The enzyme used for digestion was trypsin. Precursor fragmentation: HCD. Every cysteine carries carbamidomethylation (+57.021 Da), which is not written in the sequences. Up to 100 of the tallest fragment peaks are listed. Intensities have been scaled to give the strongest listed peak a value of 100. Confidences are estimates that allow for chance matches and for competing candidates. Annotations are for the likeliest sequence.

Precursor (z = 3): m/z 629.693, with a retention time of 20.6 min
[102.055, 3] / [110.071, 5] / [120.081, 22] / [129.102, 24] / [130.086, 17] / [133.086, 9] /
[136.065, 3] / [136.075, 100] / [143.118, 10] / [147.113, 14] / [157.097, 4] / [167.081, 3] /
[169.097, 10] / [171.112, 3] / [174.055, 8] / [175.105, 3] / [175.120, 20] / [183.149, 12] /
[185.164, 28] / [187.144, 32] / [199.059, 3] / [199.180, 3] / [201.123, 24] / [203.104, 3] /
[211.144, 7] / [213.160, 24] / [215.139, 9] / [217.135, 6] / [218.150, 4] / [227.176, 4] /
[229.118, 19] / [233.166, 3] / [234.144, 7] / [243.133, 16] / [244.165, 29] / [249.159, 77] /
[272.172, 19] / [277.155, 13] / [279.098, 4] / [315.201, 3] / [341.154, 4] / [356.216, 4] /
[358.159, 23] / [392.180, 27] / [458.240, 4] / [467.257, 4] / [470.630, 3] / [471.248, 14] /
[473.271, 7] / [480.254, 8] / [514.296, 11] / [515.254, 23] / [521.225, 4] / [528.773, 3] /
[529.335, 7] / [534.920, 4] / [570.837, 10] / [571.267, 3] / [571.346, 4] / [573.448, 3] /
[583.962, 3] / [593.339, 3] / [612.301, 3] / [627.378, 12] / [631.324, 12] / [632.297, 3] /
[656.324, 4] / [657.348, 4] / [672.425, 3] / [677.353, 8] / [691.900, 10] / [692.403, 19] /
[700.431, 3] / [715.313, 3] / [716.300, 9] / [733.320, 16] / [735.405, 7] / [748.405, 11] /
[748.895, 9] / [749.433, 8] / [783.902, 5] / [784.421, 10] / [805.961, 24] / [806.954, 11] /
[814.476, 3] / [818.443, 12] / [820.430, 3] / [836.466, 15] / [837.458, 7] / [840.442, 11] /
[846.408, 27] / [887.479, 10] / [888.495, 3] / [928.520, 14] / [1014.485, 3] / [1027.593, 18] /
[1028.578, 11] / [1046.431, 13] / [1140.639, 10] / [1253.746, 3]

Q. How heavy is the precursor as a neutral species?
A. 1886.057 Da, the result of (m/z minus 1.00728) times 3.

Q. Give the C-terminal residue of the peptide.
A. That is lysine (K).

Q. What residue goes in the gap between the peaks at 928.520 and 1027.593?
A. Difference 99.073, in line with valine (V) (residue mass 99.068).

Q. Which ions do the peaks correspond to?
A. 147.113 is y(1), 244.165 is y(2), 315.201 is y(3), 473.271 is y(5), 700.431 is y(7), 814.476 is y(8), 928.520 is y(9), 1027.593 is y(10), 514.296 is y(10)++, 570.837 is y(11)++, 1253.746 is y(12), 627.378 is y(12)++, 691.900 is y(13)++, 805.961 is y(15)++, 887.479 is y(16)++, 277.155 is b(2), 392.180 is b(3), 129.102 is y(1)-H2O, 130.086 is y(1)-NH3, 249.159 is a(2), 356.216 is internal LEL, 358.159 is internal DLE, 521.225 is internal YDLE, 102.055 is imm. E, 136.075 is imm. Y

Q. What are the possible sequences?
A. LYDLELIVNNKVASAPK (0.99)